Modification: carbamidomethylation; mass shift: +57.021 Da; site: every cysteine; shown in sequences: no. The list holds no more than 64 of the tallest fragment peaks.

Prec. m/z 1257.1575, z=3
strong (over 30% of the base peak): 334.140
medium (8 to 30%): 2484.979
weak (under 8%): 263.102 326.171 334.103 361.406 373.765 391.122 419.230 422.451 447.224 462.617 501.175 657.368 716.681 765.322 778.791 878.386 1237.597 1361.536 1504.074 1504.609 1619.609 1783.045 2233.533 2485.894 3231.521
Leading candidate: AFDLPLDGHAAESHDDDEESSMDMSGNMTGNNMTQ, 0.60
Identified fragments: 765.32 y7 | 334.14 b3 +AFD | 447.22 b4 +L | 657.37 b6 +PL | 1237.60 b12 | 2484.98 b23 | 419.23 a4 | 263.10 int(FD) | 326.17 int(DLP)

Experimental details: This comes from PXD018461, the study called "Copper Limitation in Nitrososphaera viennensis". The sample is from Nitrososphaera viennensis EN76. Sample details: strain: EN76; material: cells; treatment: copper limitation (TETA chelator); time: 13 days; extract: TRIzol protein extract. Cleaved with trypsin. Source instrument: Q Exactive Plus. The peak lists were processed by MaxQuant, which moves fragments of known charge to their 1+ m/z.